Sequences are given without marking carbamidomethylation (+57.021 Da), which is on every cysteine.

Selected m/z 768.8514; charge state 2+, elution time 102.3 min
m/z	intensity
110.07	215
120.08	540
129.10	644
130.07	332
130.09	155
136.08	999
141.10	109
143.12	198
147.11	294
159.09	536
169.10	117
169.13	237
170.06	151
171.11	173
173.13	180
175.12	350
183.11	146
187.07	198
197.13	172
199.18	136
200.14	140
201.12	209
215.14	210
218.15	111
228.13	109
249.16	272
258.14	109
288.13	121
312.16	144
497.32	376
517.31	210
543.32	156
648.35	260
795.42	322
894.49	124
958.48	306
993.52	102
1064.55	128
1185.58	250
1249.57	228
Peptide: WTGSM[+15.9949]YFMSLAAR [99%]
Molecular formula: C69H101N17O19S2
Theoretical neutral mass: 1535.6901 Da
Explained intensity: 42%
Bonds covered: 6 of 12
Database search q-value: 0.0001
Observed mass: 1535.688 Da
Order not fixed by the main ion series: W1-T2, G3-M5, S9-A12
Matched peaks: 120.08 -> imm. F, 136.08 -> imm. Y, 159.09 -> imm. W, 175.12 -> y1, 288.13 -> b2, 517.31 -> y5, 648.35 -> y6, 795.42 -> y7, 958.48 -> y8, 1185.58 -> y11-CH4SO, 1249.57 -> y11

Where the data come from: The digest was prepared with trypsin.